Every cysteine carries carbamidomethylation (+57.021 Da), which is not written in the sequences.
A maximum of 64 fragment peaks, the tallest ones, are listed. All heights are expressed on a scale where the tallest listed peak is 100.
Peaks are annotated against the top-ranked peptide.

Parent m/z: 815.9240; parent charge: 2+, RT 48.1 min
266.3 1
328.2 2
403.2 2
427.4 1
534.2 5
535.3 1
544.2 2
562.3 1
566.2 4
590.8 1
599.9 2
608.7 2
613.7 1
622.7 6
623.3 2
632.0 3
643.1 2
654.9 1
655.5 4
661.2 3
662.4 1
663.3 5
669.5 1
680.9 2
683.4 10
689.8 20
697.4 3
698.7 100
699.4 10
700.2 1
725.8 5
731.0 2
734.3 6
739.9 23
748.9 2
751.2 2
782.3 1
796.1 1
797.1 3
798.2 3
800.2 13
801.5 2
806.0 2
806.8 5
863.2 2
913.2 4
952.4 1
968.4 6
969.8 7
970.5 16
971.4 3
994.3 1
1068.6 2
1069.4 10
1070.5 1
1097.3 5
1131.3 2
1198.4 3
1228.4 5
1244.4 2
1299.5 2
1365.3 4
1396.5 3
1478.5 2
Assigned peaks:
- y_3 +HIK[+6.0201], 403.2
- y_5 +EM, 663.3
- y_6 +H, 800.2
- y_7 +L, 913.2
- y_8 +G, 970.5
- y_9 +V, 1069.4
- y_10 +E, 1198.4
- y_12 +PT, 1396.5
- y_12++, 698.7
- y_13++ +A, 734.3
- b_6, 661.2
- b_9 +GLH, 968.4
- b_10 +E, 1097.3
- b_11 +M, 1228.4
- b_12 +H, 1365.3
- b_12++, 683.4
- b_13++ +I, 739.9
- y_12-H2O++, 689.8
- b_6-H2O, 643.1
- p-H2O++, 806.8
- b_6 M+1, 662.4
- y_8 M+1, 971.4
- y_9 M+1, 1070.5
Proposed peptides: {"YAPTEVGLHEMHIK[+6.0201]": "99%"}
PTMs: a heavy SILAC label on K14
Molecular formula: C67[13C]6H113N19O21S
Precursor error: +3.3 ppm
Intensity explained: 72%
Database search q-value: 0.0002
Source protein: Filamin-B (Flnb, Q80X90)
Position in protein: 1788-1801
Observed mass: 1629.833 Da
Order taken from the database: P3-T4

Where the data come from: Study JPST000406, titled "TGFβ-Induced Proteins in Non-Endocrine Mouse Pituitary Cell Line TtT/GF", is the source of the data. Material from Mus musculus was analysed. Sample details: strain: TtT/GF; material: cultured cells; silac mix: vehicle (light) and SB431542 TGFβ receptor I inhibitor (heavy); fraction: fraction 13. Enzymatic digestion was performed using trypsin. Instrument: LTQ Orbitrap. Fragments were measured at unit resolution, so match them within 0.5 m/z.